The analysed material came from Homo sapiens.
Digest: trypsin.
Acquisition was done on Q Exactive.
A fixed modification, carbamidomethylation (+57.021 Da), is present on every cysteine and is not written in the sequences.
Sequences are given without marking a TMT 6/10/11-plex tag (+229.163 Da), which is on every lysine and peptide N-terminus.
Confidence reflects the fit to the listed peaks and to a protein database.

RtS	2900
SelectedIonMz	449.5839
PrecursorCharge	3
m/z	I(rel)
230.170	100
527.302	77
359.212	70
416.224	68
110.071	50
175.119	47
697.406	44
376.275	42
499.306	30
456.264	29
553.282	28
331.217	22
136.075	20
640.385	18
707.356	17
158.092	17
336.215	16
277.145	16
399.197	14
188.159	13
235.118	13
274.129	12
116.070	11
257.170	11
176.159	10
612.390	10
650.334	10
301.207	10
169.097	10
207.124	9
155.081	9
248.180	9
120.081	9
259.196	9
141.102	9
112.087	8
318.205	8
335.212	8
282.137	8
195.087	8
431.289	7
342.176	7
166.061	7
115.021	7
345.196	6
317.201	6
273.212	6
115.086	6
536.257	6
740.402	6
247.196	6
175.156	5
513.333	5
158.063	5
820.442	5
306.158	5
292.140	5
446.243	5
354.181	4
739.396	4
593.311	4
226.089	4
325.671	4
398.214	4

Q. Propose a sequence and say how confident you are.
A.
1. EPALGPHGPSR | 0.99

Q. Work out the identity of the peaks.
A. 110.071 -> immonium H, 112.087 -> immonium R-NH3, 141.102 -> internal PA-CO, 155.081 -> internal GP, 158.092 -> y1-NH3, 169.097 -> internal PA, 175.119 -> y1, 195.087 -> internal HG, 207.124 -> internal PH-CO, 230.170 -> intact tag, 235.118 -> internal PH, 277.145 -> y5²⁺, 292.140 -> internal GPH, 325.671 -> y6²⁺, 331.217 -> a1, 342.176 -> y3-NH3, 354.181 -> y7²⁺, 359.212 -> b1, 398.214 -> y4-H2O, 399.197 -> y4-NH3, 416.224 -> y4, 446.243 -> y9²⁺, 456.264 -> b2, 499.306 -> a3, 527.302 -> b3, 536.257 -> y5-NH3, 553.282 -> y5, 612.390 -> a4, 640.385 -> b4, 650.334 -> y6, 697.406 -> b5, 707.356 -> y7, 820.442 -> y8